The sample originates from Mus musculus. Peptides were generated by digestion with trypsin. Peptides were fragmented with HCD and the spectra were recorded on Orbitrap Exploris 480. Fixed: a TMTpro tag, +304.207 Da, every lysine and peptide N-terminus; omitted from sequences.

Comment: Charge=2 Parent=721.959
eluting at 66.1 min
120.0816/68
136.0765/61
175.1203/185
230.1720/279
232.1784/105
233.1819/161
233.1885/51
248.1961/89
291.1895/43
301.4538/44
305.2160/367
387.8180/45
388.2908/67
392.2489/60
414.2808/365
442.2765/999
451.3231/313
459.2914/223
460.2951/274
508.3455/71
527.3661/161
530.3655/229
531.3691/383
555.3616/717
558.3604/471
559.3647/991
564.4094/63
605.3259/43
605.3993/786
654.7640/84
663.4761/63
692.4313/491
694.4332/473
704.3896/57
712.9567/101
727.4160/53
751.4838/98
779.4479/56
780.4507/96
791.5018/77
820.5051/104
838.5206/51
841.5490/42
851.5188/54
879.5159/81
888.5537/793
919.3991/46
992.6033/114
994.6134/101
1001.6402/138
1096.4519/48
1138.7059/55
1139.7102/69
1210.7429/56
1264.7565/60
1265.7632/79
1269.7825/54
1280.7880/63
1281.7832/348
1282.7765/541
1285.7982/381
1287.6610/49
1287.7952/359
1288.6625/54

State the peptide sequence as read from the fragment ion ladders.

The precursor ion (m/z 721.959, charge 2+) has a neutral mass of 1441.903 Da.

y series, read from the C-terminus, beginning at water plus a proton (19.018):
y1 451.3231: +432.3053 = K(+304.21)
y2 508.3455: +57.0224 = G
y3 605.3993: +97.0538 = P
y4 692.4313: +87.0320 = S
y5 791.5018: +99.0705 = V
y6 888.5537: +97.0519 = P
y7 1001.6402: +113.0865 = L/I
How far from the last y ion to MH+? 441.27 = H with the terminal +304.21

For the b series, read from the N-terminus and start from a proton (1.007):
b1 442.2765: +441.2692 = H with the terminal +304.21
b2 555.3616: +113.0851 = L/I
b4 751.4838: +196.1222 = a gap consistent with P + V
b5 838.5206: +87.0368 = S
Remainder from the last b ion to MH+ minus water: 586.38 = a stretch that the mass alone does not identify

With a calculated mass of 1441.890 Da, HLPVSPGK is the matched peptide. The masses do not tell L from I, so that choice is not read from the ladders.

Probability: 99%
Matched peaks:
  451.3231 y1
  508.3455 y2
  605.3993 y3
  692.4313 y4
  791.5018 y5
  888.5537 y6
  1001.6402 y7
  442.2765 b1
  555.3616 b2
  751.4838 b4
  838.5206 b5
  820.5051 b5-H2O
  414.2808 a1
  527.3661 a2
  712.9567 prec-H2O^2
  305.2160 whole tag